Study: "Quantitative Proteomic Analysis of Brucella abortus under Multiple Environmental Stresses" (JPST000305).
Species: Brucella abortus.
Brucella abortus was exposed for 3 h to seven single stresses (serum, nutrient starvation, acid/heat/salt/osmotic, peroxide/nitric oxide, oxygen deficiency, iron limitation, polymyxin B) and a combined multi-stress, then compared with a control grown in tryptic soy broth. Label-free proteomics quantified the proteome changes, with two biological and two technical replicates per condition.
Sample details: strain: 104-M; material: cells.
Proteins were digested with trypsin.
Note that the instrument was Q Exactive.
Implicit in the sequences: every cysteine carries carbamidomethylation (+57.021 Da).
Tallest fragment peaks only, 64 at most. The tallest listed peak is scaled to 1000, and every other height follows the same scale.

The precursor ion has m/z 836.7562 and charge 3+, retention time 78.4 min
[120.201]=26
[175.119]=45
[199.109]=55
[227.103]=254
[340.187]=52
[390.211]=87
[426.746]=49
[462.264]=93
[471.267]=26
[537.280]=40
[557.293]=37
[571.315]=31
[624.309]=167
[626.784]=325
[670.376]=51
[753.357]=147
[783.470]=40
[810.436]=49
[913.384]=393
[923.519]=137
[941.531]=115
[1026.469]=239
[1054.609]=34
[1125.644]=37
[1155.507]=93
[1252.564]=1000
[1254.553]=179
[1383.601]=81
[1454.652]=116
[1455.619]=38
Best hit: IGVDSVVLSAIAMPEICESFSQR (0.99)
Chemical formula: C108H178N28O36S2
Stretches of unproven order: I1-V6, S9-A10, S21-Q22
Marked peaks: 1252.564 y10 | 913.384 y7 | 626.784 y10^2+ | 227.103 int PE | 1026.469 y8 | 624.309 y5 | 753.357 y6 | 923.519 b10-18 | 1454.652 y12 | 941.531 b10 | 1155.507 y9 | 390.211 y3 | 1383.601 y11 | 199.109 int PE-28 | 340.187 int PEI | 670.376 b7 | 175.119 y1 | 537.280 y4 | 783.470 b8 | 1125.644 b12 | 1054.609 b11 | 571.315 b6